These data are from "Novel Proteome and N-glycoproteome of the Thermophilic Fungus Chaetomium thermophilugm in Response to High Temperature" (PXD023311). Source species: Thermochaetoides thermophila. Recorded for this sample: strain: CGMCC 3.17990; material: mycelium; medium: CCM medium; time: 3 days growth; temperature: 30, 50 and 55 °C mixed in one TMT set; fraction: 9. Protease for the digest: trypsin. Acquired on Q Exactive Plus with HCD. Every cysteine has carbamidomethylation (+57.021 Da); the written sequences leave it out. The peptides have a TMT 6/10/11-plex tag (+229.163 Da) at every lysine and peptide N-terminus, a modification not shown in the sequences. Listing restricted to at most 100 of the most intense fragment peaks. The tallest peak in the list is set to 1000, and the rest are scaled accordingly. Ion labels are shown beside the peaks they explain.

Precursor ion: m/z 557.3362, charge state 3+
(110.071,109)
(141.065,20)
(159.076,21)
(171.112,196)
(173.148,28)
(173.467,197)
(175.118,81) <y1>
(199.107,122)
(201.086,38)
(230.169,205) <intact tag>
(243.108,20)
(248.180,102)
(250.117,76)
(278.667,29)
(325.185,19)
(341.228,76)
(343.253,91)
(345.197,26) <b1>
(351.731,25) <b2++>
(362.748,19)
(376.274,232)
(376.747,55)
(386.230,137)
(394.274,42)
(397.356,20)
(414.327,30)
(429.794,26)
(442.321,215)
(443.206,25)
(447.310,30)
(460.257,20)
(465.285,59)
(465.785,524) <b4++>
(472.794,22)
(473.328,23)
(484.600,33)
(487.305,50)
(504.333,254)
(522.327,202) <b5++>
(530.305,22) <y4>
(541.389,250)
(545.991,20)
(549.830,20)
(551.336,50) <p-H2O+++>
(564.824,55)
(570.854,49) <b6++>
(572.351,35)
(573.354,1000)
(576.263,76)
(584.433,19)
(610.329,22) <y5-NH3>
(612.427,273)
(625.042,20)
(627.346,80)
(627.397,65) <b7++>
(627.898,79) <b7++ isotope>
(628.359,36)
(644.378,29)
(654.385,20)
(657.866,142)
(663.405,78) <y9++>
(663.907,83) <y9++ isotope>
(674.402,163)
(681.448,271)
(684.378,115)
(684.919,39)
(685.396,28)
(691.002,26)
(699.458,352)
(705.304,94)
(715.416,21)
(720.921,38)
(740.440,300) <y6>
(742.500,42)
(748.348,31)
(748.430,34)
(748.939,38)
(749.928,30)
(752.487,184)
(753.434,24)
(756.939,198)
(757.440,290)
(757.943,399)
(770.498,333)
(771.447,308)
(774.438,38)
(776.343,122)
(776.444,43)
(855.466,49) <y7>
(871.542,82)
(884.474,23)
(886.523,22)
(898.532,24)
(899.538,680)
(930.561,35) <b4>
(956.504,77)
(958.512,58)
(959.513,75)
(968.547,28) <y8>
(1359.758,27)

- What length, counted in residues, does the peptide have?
  It has 10 residues.

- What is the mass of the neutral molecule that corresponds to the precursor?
  1668.987 Da, calculated as (m/z − 1.00728) × 3.

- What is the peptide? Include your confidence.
  DKIDLPLNQR
Estimated confidence: 99%
Runners-up: none close